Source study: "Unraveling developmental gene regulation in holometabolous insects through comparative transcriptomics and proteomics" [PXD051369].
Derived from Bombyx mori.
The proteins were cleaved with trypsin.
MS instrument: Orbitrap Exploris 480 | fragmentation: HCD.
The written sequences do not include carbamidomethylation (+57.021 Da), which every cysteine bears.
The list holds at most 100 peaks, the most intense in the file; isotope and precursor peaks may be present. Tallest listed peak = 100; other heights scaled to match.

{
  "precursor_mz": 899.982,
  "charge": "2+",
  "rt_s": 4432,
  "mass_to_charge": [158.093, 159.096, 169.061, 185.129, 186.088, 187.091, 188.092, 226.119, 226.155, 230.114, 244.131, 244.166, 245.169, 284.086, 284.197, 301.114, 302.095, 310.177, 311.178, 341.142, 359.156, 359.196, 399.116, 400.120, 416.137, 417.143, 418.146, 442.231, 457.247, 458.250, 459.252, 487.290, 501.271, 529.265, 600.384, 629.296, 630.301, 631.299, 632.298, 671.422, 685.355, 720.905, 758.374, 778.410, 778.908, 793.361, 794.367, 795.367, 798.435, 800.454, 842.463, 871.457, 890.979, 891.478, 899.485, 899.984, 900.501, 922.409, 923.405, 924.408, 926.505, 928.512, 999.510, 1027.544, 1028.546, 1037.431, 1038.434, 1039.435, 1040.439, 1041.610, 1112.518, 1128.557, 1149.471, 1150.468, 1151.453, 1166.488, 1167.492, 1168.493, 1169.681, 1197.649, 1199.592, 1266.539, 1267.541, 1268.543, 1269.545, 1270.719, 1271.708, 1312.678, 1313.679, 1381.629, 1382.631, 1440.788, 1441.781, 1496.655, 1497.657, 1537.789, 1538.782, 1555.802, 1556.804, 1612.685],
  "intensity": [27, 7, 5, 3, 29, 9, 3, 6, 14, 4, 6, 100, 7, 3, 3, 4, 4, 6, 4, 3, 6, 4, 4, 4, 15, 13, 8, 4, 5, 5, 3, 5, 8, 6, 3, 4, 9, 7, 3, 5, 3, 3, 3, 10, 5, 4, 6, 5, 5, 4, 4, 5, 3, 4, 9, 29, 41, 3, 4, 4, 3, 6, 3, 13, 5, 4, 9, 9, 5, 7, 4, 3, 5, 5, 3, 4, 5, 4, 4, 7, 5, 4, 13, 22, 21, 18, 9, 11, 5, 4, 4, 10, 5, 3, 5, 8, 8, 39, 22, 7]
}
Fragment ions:
- y2, 244.166
- b14, 1555.802
- precursor^2, 899.984
- b14+i, 1556.804
- y11, 1270.719
- y2-H2O, 226.155
- b12, 1312.678
- b13, 1440.788
- b14^2, 778.410
- b6, 630.301
- a5, 501.271
- b14-H2O, 1537.789
- b14-H2O+i, 1538.782
- b6+i, 631.299
- y2+i, 245.169
- y9, 1041.610
- b2-H2O, 226.119
- b3, 359.156
- b5, 529.265
- y8, 928.512
- b2, 244.131
- y4, 487.290
- b8, 871.457
- b13+i, 1441.781
- b12+i, 1313.679
- b14^2+i, 778.908
- y6, 671.422
- b11, 1199.592
- y3, 359.196
- int. TQ, 230.114
- int. LQEA, 442.231
- y15^2, 842.463
- precursor-NH3^2, 891.478
- y7, 800.454
- y13^2, 720.905
- b6+2i, 632.298
- b7, 758.374
- y5, 600.384
- int. AL, 185.129
- precursor-H2O^2, 890.979
- b9, 999.510
- b3-H2O, 341.142
- b10, 1128.557
Candidate: DKDGITQLQEALKDPK 99%
Modified residues: none
Elemental formula: C77H131N21O28
Theoretical neutral mass: 1797.9472 Da
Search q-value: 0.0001
Measured neutral mass: 1797.949 Da
Residues the ladder does not order: G4-I5, P15-K16